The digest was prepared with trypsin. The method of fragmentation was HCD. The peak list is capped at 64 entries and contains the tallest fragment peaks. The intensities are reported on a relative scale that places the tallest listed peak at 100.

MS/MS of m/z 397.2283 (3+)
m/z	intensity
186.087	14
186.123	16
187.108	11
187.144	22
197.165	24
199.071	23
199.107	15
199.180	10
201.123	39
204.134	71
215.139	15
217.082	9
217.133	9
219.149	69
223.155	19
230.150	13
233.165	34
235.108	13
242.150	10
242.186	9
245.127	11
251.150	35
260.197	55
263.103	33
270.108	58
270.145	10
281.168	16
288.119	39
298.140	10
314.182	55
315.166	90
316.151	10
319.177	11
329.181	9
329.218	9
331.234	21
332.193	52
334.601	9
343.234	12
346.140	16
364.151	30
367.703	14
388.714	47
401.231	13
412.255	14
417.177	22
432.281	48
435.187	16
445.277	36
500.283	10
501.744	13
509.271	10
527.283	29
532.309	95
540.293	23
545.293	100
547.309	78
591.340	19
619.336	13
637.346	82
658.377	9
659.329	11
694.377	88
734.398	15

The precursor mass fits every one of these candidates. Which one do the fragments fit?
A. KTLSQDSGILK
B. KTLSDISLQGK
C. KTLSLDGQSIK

B, sequence KTLSDISLQGK.

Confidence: fairly confident, 90%
Fragment assignments: 186.123: y2-H2O | 187.108: y2-NH3 | 204.134: y2 | 230.150: b2 | 298.140: int LSD-H2O | 314.182: y3-H2O | 315.166: y3-NH3 | 316.151: int LSD | 329.181: int SLQ | 332.193: y3 | 343.234: b3 | 412.255: b4-H2O | 445.277: y4 | 527.283: b5-H2O | 532.309: y5 | 545.293: b5 | 658.377: b6
Probably mixed in: VFDTALK [z=2] - 260.197: y2 | 331.234: y3 | 432.281: y4 | 547.309: y5 | 694.377: y6